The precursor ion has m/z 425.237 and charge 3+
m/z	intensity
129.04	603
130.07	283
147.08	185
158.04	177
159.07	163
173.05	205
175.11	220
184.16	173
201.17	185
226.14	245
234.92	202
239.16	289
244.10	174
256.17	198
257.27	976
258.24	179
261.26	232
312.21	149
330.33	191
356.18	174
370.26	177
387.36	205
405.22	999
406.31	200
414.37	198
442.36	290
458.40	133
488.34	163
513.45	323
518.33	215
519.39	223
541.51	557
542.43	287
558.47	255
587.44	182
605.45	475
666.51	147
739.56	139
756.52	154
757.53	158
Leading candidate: VRWVQSLGSNK 90%
Modified residues: none
Calculated monoisotopic mass: 1272.6939 Da
Matched intensity: 46%
Precursor neutral mass: 1272.689 Da
Fragment annotation: y1 (147.08); y2 (261.26); y4 (405.22); y5 (518.33); y6 (605.45); b2 (256.17); b3 (442.36); b4 (541.51); b6 (756.52); y2-17 (244.10); y3-18 (330.33); b2-17 (239.16); a3 (414.37); b2(2+) or y1-18 (129.04); y4+i (406.31)

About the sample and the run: Source species: Methylorubrum extorquens PA1. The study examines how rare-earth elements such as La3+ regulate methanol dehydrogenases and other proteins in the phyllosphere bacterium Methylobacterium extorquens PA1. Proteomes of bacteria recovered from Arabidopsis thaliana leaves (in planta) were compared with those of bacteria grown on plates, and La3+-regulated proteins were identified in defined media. Conditions of this sample: strain: PA1; material: bacterial cells. Protease used: trypsin. Acquisition details: instrument Orbitrap Fusion, fragmentation HCD. Fragment m/z values are accurate only to about 0.5.